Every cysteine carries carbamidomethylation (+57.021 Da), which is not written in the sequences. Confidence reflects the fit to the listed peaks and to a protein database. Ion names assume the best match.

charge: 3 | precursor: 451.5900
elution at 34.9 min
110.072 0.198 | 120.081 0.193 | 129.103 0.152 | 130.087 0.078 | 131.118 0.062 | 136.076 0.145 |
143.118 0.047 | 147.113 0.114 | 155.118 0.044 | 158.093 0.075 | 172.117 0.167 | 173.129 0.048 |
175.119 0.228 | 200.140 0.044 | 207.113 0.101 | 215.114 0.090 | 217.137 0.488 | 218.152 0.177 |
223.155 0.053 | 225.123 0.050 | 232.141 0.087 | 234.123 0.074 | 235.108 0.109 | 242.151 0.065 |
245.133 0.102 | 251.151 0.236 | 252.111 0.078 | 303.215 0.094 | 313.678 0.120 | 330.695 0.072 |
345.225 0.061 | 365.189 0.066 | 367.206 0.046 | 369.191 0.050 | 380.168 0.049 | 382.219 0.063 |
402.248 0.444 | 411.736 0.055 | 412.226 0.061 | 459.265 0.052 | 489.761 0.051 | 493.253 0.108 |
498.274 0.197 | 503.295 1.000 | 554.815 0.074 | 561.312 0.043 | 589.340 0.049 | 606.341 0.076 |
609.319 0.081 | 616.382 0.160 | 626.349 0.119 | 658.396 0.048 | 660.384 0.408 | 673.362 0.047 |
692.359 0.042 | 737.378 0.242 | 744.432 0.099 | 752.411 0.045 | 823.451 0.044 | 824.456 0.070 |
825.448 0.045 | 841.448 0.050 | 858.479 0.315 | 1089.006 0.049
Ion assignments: y1 at 175.119; y2 at 232.141; y3 at 345.225; y4 at 402.248; y5 at 503.295; y6 at 616.382; y7 at 744.432; y8 at 858.479; y9++ at 498.274; y10++ at 554.815; b2 at 245.133; b5 at 609.319; b6 at 737.378; b6++ at 369.191; b10++ at 561.312; y1-NH3 at 158.093; y2-NH3 at 215.114; y8-NH3 at 841.448; y9-NH3++ at 489.761; a2 at 217.137; internal-LH-CO at 223.155; internal-QI at 242.151; internal-LH at 251.151; internal-HN at 252.111; internal-HNQ at 380.168; internal-LHNQ at 493.253; immonium H at 110.072
First choice: MILHNQITGIGR, confident
Formula: C58H101N19O16S
Precursor mass error: +6.4 ppm
Matched intensity: 59%
Precursor neutral mass: 1351.748 Da

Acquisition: Sample organism: Homo sapiens. Fragmentation by HCD.